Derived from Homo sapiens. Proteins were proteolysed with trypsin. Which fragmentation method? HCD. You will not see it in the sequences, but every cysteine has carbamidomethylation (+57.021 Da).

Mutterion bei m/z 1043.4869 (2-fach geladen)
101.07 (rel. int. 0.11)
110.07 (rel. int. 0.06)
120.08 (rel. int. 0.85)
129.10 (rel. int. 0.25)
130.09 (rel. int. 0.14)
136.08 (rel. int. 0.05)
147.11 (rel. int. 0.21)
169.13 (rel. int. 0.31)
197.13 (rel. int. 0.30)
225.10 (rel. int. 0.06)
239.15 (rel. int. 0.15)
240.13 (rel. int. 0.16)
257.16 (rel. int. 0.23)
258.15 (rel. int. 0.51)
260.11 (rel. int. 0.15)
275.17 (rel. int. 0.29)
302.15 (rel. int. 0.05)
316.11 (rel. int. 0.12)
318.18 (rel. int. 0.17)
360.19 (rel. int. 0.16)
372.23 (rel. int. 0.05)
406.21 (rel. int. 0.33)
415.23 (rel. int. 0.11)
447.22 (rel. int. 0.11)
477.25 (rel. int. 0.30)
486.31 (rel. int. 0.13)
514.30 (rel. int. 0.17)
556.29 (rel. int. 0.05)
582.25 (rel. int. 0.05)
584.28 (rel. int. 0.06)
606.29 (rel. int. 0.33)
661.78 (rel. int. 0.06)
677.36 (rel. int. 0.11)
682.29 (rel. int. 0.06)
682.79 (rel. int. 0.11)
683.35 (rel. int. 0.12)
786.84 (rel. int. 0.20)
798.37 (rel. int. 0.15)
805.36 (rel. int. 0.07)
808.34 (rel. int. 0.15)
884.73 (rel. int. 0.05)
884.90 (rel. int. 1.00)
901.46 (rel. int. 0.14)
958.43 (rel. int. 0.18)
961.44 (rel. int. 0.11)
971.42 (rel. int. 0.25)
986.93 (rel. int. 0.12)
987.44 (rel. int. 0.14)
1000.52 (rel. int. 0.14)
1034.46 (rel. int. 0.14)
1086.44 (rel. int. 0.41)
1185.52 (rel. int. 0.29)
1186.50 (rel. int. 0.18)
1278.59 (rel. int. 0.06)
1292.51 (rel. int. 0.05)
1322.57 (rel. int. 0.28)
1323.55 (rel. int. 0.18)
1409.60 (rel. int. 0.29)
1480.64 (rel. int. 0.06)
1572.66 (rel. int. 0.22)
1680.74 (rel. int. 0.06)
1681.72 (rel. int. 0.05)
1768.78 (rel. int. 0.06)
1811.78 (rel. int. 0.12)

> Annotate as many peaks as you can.
147.11 [y1 +K] | 275.17 [y2 +Q] | 406.21 [y3 +M] | 477.25 [y4 +A] | 606.29 [y5 +E] | 808.34 [y7 +SN[Deamidated]] | 971.42 [y8 +Y] | 1086.44 [y9 +D] | 1185.52 [y10 +V] | 1322.57 [y11 +H] | 661.78 [y11 2+] | 1409.60 [y12 +S] | 1572.66 [y13 +Y] | 786.84 [y13 2+] | 1768.78 [y15 +PV] | 884.90 [y15 2+] | 958.43 [y16 2+ +F] | 986.93 [y17 2+ +G] | 318.18 [b3 +LGF] | 415.23 [b4 +P] | 514.30 [b5 +V] | 677.36 [b6 +Y] | 901.46 [b8 +SH] | 1000.52 [b9 +V] | 1278.59 [b11 +DY] | 805.36 [b14 2+ +SN[Deamidated]E] | 1680.74 [b15 +A] | 1811.78 [b16 +M] | 129.10 [y1-H2O] | 130.09 [y1-NH3] | 257.16 [y2-H2O] | 258.15 [y2-NH3] | 961.44 [b17-H2O 2+] | 486.31 [a5] | 1034.46 [precursor-H2O 2+] | 169.13 [internal-PV-CO] | 197.13 [internal-PV] | 225.10 [internal-SH] | 260.11 [internal-MQ] | 302.15 [internal-GFP] | 316.11 [internal-N[Deamidated]EA] | 360.19 [internal-PVY] | 447.22 [internal-PVYS] | 584.28 [internal-PVYSH] | 683.35 [internal-PVYSHV] | 101.07 [imm(Q)] | 110.07 [imm(H)] | 120.08 [imm(F)] | 136.08 [imm(Y)]

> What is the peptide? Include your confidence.
LGFPVYSHVDYSN[Deamidated]EAMQK (prob. 99%)

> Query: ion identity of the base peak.
The annotation at m/z 884.90 is y15 2+, which stands for the last 15 residues (PVYSHVDYSNEAMQK), charge 2+.

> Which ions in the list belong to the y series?
y1, y2, y3, y4, y5, y7, y8, y9, y10, y11, y12, y13, y15, y16 and y17.